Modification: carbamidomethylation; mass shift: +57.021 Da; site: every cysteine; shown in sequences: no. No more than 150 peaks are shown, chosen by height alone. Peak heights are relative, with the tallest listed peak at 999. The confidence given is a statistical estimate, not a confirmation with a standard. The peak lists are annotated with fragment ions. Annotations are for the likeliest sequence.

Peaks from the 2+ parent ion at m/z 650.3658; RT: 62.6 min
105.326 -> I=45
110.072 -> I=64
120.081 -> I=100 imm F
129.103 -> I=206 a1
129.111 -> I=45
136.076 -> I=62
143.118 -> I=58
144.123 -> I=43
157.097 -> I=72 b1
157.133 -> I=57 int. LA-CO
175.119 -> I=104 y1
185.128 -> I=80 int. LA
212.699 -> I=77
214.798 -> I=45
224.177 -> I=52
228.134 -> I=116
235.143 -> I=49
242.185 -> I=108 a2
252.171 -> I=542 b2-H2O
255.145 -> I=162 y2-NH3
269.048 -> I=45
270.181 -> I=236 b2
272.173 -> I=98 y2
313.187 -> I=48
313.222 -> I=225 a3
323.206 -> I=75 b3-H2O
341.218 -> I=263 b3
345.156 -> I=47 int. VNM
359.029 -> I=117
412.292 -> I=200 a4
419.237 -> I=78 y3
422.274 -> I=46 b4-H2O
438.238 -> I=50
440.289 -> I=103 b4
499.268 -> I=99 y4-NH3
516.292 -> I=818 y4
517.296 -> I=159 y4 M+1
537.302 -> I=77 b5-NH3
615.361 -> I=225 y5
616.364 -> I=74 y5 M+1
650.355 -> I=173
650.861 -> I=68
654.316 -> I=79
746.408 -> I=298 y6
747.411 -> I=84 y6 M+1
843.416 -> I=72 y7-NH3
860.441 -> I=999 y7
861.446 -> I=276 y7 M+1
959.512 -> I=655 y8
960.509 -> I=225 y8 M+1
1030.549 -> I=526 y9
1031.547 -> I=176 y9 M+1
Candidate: (fo)-KLAVNMVPFPR
Chance of being right: 85%
Alternative assignments: another sequence or form (15%)
PTMs: formylation on the N-terminus
Molecular formula: C60H98N16O14S
Intensity explained: 86%
Cleavages seen: 10 of 10
Measured neutral mass: 1298.717 Da

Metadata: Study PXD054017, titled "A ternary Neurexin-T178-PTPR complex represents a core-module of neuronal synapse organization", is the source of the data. Species listed for the study: Mus musculus and Rattus norvegicus. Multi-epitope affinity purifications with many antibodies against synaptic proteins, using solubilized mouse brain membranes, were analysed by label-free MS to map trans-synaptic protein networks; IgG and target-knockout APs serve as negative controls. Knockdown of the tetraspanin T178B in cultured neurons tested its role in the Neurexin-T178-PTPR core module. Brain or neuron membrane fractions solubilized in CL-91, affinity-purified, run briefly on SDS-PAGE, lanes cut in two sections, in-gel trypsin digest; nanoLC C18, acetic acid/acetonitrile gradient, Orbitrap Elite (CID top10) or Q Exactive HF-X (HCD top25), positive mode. Digestion protease: trypsin.